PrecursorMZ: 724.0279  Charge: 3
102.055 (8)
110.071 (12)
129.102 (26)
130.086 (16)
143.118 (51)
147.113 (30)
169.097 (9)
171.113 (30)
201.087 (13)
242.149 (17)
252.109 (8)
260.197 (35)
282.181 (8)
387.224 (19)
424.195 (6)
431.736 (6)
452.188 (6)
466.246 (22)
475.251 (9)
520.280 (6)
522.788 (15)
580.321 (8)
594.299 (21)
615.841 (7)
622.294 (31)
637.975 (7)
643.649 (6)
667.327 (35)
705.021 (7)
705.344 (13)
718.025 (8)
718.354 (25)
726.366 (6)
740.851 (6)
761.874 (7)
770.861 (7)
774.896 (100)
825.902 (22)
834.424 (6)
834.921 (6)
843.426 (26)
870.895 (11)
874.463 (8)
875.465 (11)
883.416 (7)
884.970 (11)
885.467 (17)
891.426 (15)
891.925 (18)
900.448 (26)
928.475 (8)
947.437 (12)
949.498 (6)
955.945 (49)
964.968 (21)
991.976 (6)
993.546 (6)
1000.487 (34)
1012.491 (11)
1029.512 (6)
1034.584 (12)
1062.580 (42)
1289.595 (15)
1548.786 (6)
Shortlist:
* GLAENHPAYERGNIQMELK: 99%
PTMs: none
Monoisotopic mass: 2169.0637 Da
Backbone bonds with an ion: 13 of 18
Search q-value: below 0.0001
From protein: Transcriptional regulator, MarR family with acetyltransferase activity (Amuc_0834, B2UQD2)
Position in protein: 297-315
Observed mass: 2169.062 Da
Order not shown by the fragments: A8-G12, N13-I14
Fragment ions:
102.055 (8) = imm E
110.071 (12) = imm H
129.102 (26) = y1-H2O
130.086 (16) = y1-NH3
143.118 (51) = a2
147.113 (30) = y1
169.097 (9) = internal PA
171.113 (30) = b2
201.087 (13) = internal AE
242.149 (17) = b3
252.109 (8) = internal NH
260.197 (35) = y2
282.181 (8) = none
387.224 (19) = none
424.195 (6) = none
431.736 (6) = none
452.188 (6) = internal AENH
466.246 (22) = none
475.251 (9) = none
520.280 (6) = y4
522.788 (15) = none
580.321 (8) = none
594.299 (21) = a6
615.841 (7) = none
622.294 (31) = b6
637.975 (7) = none
643.649 (6) = y16³⁺
667.327 (35) = y17³⁺
705.021 (7) = y18³⁺
705.344 (13) = none
718.025 (8) = precursor-H2O³⁺
718.354 (25) = precursor-NH3³⁺
726.366 (6) = y12²⁺
740.851 (6) = none
761.874 (7) = b14²⁺
770.861 (7) = none
774.896 (100) = y13²⁺
825.902 (22) = b15²⁺
834.424 (6) = y14-H2O²⁺
834.921 (6) = y14-H2O²⁺ iso1
843.426 (26) = y14²⁺
870.895 (11) = none
874.463 (8) = none
875.465 (11) = y7
883.416 (7) = none
884.970 (11) = none
885.467 (17) = none
891.426 (15) = b16²⁺
891.925 (18) = y15-NH3²⁺
900.448 (26) = y15²⁺
928.475 (8) = none
947.437 (12) = b17-NH3²⁺
949.498 (6) = none
955.945 (49) = b17²⁺
964.968 (21) = y16²⁺
991.976 (6) = y17-NH3²⁺
993.546 (6) = none
1000.487 (34) = y17²⁺
1012.491 (11) = b18²⁺
1029.512 (6) = none
1034.584 (12) = none
1062.580 (42) = none
1289.595 (15) = none
1548.786 (6) = y13

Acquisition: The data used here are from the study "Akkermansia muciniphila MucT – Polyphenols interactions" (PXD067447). The sample is from Akkermansia muciniphila ATCC BAA-835. Experimental condition: strain: MucT (ATCC BAA-835); material: cells; medium: basal medium; treatment: vehicle control; time: 21 h. The peptides come from proteins digested with trypsin. Spectra from Orbitrap Exploris 480, fragmentation method HCD.